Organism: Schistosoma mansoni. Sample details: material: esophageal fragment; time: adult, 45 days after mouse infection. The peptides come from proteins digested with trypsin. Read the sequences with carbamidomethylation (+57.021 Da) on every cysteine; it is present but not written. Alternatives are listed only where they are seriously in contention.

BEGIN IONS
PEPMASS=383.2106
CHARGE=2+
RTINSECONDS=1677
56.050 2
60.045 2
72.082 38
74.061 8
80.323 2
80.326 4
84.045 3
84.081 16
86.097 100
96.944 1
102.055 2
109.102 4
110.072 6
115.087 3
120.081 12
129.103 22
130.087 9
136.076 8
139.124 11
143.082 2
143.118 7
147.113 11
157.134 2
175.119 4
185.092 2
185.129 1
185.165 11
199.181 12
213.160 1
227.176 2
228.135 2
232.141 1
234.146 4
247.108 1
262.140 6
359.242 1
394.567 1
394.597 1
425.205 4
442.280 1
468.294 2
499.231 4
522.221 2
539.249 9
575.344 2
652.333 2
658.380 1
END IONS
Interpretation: LLGGYDK
Certainty: very strong, 98%
Formula: C35H56N8O11
Calculated mass: 764.4069 Da
Share of listed intensity explained: 58%
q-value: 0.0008
Protein's organism: Schistosoma mansoni
Residues whose order the peaks leave open: none
Ion assignments:
ion	m/z
L/I immonium	86.097
y1-H2O	129.103
K-NH3 immonium	84.081
a2	199.181
y1	147.113
y1-NH3	130.087
y5	539.249
Y immonium	136.076
y2	262.140
y3	425.205
y6	652.333
internal LGG	228.135
b2	227.176
y5-NH3	522.221